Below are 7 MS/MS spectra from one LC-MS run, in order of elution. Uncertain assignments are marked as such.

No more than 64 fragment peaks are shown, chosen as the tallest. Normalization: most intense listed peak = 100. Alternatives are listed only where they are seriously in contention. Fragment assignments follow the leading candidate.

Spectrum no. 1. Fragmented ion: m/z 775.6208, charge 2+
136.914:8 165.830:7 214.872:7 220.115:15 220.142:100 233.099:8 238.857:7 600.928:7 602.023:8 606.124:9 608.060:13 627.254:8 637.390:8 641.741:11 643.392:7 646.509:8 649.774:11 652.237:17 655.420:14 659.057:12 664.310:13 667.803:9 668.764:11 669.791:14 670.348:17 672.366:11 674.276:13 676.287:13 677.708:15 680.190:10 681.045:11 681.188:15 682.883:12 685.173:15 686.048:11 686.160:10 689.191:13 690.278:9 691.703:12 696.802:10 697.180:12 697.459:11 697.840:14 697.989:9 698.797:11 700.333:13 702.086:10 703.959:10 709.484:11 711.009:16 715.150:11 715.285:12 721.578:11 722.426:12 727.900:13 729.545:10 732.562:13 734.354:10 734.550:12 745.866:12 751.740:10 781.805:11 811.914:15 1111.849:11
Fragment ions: none made
Hits: unknown

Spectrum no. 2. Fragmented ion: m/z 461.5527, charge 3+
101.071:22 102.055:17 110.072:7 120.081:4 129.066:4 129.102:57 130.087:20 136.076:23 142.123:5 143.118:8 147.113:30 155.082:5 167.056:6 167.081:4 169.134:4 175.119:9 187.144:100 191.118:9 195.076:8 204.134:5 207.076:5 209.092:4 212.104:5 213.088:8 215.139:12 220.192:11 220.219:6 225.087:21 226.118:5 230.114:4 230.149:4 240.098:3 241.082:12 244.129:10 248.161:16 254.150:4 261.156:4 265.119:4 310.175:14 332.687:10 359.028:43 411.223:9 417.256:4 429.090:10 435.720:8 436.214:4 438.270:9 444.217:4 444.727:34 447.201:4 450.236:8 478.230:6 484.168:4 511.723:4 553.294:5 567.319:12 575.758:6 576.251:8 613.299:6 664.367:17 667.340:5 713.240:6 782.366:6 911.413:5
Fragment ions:
* 147.113 = y1
* 310.175 = y2
* 438.270 = y3
* 553.294 = y4
* 667.340 = y5
* 782.366 = y6
* 911.413 = y7
* 215.139 = b2
* 129.102 = y1-H2O
* 130.087 = y1-NH3
* 447.201 = y7-H2O++
* 511.723 = y8-H2O++
* 575.758 = y9-H2O++
* 576.251 = y9-NH3++
* 187.144 = a2
* 101.071 = Imm-Q
* 102.055 = Imm-E
* 136.076 = Imm-Y
Hits:
  TLQEEDNDKYK (confidence 99%)
Elemental formula: C58H91N15O24
Species: Plasmodium falciparum
Residues whose order the peaks leave open: T1-L2, Q3-E4

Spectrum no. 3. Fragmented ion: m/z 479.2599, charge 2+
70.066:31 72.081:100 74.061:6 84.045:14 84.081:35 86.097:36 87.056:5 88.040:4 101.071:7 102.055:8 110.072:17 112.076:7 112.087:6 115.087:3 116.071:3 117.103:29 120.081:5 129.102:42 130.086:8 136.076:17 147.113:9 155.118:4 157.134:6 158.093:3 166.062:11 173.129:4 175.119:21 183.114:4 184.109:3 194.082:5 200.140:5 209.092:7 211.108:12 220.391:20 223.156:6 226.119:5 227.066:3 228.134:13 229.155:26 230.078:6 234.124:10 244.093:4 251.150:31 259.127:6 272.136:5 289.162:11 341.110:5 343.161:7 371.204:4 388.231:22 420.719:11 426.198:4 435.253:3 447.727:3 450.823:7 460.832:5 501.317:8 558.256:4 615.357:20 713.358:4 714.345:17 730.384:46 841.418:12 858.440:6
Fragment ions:
* 175.119 = y1
* 289.162 = y2
* 388.231 = y3
* 501.317 = y4
* 615.357 = y5
* 730.384 = y6
* 858.440 = y7
* 228.134 = b2
* 343.161 = b3
* 158.093 = y1-NH3
* 272.136 = y2-NH3
* 371.204 = y3-NH3
* 713.358 = y6-NH3
* 841.418 = y7-NH3
* 420.719 = y7-H2O++
* 211.108 = b2-NH3
* 200.140 = a2
* 230.078 = int(DN)
* 244.093 = int(QD)
* 72.081 = Imm-V
* 84.045 = Imm-Q-NH3
* 86.097 = Imm-L/I
* 87.056 = Imm-N
* 88.040 = Imm-D
* 101.071 = Imm-Q
* 112.087 = Imm-R-NH3
Hits:
  VQDNIVNR (confidence 99%)
Elemental formula: C39H68N14O14
Residues whose order the peaks leave open: none

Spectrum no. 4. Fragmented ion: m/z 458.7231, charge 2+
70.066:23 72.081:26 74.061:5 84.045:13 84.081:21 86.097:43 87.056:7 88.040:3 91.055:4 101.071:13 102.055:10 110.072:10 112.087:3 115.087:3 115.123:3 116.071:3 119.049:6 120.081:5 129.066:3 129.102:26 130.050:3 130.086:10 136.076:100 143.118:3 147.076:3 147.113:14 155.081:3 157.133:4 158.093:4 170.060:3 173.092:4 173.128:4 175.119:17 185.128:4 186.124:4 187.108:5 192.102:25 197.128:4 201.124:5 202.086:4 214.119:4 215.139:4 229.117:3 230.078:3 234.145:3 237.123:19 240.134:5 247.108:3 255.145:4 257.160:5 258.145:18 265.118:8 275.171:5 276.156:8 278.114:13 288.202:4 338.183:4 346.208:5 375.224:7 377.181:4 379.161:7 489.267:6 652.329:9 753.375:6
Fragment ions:
* 147.113 = y1
* 276.156 = y2
* 375.224 = y3
* 489.267 = y4
* 652.329 = y5
* 753.375 = y6
* 265.118 = b2
* 129.102 = y1-H2O
* 130.086 = y1-NH3
* 258.145 = y2-H2O
* 247.108 = b2-H2O
* 237.123 = a2
* 377.181 = int(YNV)
* 379.161 = int(TYN)
* 72.081 = Imm-V
* 74.061 = Imm-T
* 84.045 = Imm-E-H2O
* 84.081 = Imm-K-NH3
* 87.056 = Imm-N
* 102.055 = Imm-E
* 136.076 = Imm-Y
Hits:
  YTYNVEK (confidence 99%)
Elemental formula: C42H61N9O14
Species: Plasmodium falciparum
Residues whose order the peaks leave open: none

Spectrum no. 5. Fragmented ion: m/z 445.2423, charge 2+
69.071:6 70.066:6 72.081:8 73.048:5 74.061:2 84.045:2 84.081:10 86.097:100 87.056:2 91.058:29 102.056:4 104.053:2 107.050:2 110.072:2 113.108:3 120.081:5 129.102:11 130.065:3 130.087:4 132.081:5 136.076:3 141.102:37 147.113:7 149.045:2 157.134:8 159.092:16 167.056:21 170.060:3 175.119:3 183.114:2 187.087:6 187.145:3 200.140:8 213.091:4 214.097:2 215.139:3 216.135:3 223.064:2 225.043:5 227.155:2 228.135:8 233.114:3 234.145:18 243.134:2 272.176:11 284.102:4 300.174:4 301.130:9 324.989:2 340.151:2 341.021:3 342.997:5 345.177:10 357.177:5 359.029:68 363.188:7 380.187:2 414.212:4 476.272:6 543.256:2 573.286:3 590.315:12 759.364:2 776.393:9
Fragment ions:
* 147.113 = y1
* 234.145 = y2
* 363.188 = y3
* 476.272 = y4
* 590.315 = y5
* 776.393 = y6
* 300.174 = b2
* 414.212 = b3
* 129.102 = y1-H2O
* 130.087 = y1-NH3
* 216.135 = y2-H2O
* 345.177 = y3-H2O
* 573.286 = y5-NH3
* 759.364 = y6-NH3
* 380.187 = y6-NH3++
* 272.176 = a2
* 357.177 = int(NLE)
* 543.256 = int(WNLE)
* 84.045 = Imm-E-H2O
* 84.081 = Imm-K-NH3
* 86.097 = Imm-L/I
* 87.056 = Imm-N
* 102.056 = Imm-E
* 159.092 = Imm-W
Hits:
  IWNLESK (confidence 99%)
Elemental formula: C41H64N10O12
Species: Plasmodium falciparum
Residues whose order the peaks leave open: none

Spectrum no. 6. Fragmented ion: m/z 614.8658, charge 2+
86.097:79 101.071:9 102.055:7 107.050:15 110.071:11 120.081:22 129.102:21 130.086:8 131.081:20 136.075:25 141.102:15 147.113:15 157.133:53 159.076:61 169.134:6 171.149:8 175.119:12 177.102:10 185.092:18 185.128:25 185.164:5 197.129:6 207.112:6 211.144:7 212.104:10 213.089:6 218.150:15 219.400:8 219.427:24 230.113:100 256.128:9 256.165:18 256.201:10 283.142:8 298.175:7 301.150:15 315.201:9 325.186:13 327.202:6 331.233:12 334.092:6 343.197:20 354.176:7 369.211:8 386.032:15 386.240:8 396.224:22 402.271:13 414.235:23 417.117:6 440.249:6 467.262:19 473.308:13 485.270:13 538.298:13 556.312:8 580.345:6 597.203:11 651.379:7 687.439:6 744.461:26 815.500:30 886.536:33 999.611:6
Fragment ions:
* 147.113 = y1
* 218.150 = y2
* 331.233 = y3
* 402.271 = y4
* 473.308 = y5
* 687.439 = y7
* 744.461 = y8
* 815.500 = y9
* 886.536 = y10
* 999.611 = y11
* 159.076 = b2
* 230.113 = b3
* 343.197 = b4
* 414.235 = b5
* 485.270 = b6
* 129.102 = y1-H2O
* 130.086 = y1-NH3
* 212.104 = b3-H2O
* 325.186 = b4-H2O
* 396.224 = b5-H2O
* 467.262 = b6-H2O
* 131.081 = a2
* 315.201 = a4
* 386.240 = a5
* 157.133 = int(AL-CO)
* 185.128 = int(AL)
* 256.165 = int(AAL)
* 301.150 = int(AAGT)
* 327.202 = int(AALA)
* 86.097 = Imm-L/I
Hits:
  SAALAAGTIAAIAK (confidence 99%)
Elemental formula: C54H97N15O17
Species: Plasmodium falciparum
Residues whose order the peaks leave open: S1-A2, T8-I9

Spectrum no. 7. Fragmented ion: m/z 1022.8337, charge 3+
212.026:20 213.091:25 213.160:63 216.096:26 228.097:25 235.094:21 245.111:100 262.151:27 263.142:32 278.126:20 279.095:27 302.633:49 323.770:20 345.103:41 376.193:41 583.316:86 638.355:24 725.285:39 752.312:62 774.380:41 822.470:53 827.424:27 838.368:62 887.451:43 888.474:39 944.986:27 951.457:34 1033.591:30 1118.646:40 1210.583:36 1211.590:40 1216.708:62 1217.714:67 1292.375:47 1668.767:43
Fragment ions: none made
Hits: no reliable match

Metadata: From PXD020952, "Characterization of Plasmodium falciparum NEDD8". Sample: Plasmodium falciparum D10. The study characterises the NEDD8 homolog of the malaria parasite Plasmodium falciparum and asks which parasite proteins it is conjugated to. Parasites expressing HA-tagged PfNEDD8 and wild type parasites were lysed and immunoprecipitated with anti-HA antibodies, and the eluates were analysed by LC-MS/MS, with the wild type immunoprecipitate serving as the non-specific control. Conditions of this sample: strain: D10; material: asexual erythrocytic stage parasites (saponin-isolated); genotype: expressing HA-tagged PfNEDD8; treatment: anti-HA immunoprecipitation; medium: RPMI1640-albumax in human erythrocytes; time: asynchronous culture; extract: anti-HA immunoprecipitate, in-gel trypsin digest. The digestion used trypsin. Spectra from Q Exactive HF, fragmentation method HCD.